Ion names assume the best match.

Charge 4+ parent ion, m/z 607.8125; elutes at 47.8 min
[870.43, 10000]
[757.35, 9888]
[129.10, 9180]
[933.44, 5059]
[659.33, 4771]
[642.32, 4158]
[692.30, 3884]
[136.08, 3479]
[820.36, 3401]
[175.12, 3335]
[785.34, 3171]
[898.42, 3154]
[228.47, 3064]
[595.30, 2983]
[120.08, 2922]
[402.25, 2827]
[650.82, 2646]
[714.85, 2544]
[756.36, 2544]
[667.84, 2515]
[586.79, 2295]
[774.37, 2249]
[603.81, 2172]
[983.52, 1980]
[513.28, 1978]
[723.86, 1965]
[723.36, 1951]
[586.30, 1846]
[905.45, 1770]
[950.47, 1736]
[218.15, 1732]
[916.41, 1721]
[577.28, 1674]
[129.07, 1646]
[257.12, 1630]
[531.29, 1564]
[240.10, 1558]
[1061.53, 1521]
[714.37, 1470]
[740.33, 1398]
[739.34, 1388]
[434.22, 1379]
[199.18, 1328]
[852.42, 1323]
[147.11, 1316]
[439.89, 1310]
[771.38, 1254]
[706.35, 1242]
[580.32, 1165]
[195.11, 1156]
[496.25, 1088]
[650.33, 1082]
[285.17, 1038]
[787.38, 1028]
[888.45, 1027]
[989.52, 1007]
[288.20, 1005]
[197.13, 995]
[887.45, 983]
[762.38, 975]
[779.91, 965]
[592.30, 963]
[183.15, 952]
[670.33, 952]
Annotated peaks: 870.43: y(7)-NH3, 757.35: y(6)-NH3, 642.32: y(5)-H2O, 136.08: immonium Y, 175.12: y(1), 402.25: y(3), 650.82: b(10) 2+, 714.85: b(11) 2+, 756.36: y(6)-H2O, 586.79: b(9) 2+, 774.37: y(6), 983.52: y(8)-NH3, 513.28: y(4)-H2O, 916.41: b(7), 257.12: int(QQ), 531.29: y(4), 434.22: b(10) 3+, 771.38: b(12) 2+, 888.45: y(7) isotope, 288.20: y(2), 887.45: y(7), 762.38: b(12)-H2O 2+
Top candidate: (-17.03)-QRYEDQLKQQQLLNEENLR (confidence 0.99)
Mods: cyclisation to pyroglutamate on the N-terminus; Molecular formula: C103H166N32O36; Residues whose order the peaks leave open: Q1-L7, K8-Q9, N14-E15

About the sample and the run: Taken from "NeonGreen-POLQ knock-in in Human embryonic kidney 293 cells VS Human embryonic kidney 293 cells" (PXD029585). Species of origin: Homo sapiens. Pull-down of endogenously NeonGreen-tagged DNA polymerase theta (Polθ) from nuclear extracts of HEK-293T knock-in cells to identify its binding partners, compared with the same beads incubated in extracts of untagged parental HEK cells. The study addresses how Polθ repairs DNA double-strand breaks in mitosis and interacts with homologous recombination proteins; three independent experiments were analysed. The sample was digested using trypsin. Instrument: Orbitrap Exploris 480; fragmentation: HCD.